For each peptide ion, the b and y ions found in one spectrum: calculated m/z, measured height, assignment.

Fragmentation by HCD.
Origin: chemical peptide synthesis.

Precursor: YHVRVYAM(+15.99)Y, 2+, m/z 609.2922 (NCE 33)
182.08	26	y1
278.65	6	b4^2
301.13	100	b2
328.19	11	b5^2
329.12	22	y2
400.15	4	y3
400.20	14	b3
409.72	28	b6^2
445.24	64	b7^2
518.76	25	b8^2
527.76	34	y8^2
556.30	22	b4
563.22	1	y4
655.37	21	b5
818.43	41	b6
889.47	71	b7
917.45	47	y7
1036.50	11	b8
1054.51	6	y8

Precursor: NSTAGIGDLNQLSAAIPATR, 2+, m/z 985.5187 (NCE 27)
175.12	3	y1
202.08	4	b2
276.17	2	y2
303.13	2	b3
347.20	2	y3
374.17	2	b4
431.19	7	b5
444.26	100	y4
544.27	5	b6
557.34	12	y5
628.38	9	y6
699.41	7	y7
716.32	3	b8
770.43	2	y15^2
786.45	19	y8
798.94	3	y16^2
829.41	2	b9
834.46	3	y17^2
884.98	2	y18^2
899.53	11	y9
943.45	2	b10
1027.59	7	y10
1071.51	3	b11
1141.63	13	y11
1184.59	3	b12
1254.72	7	y12
1271.62	2	b13
1342.66	2	b14
1369.74	6	y13
1413.70	6	b15
1426.76	35	y14
1526.78	5	b16
1539.85	4	y15
1596.87	10	y16
1667.91	3	y17

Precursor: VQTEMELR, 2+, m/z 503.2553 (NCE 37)
175.12	30	y1
228.13	24	b2
274.65	1	y4^2
288.20	49	y2
329.18	2	b3
417.25	14	y3
548.29	36	y4
677.33	23	y5
778.38	100	y6
906.43	9	y7

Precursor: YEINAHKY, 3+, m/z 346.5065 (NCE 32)
182.08	37	y1
224.12	6	y3^2
259.64	10	y4^2
293.11	30	b2
310.18	100	y2
316.66	13	y5^2
373.20	7	y6^2
428.72	21	b7^2
447.24	92	y3
518.27	38	y4
632.32	71	y5
745.40	5	y6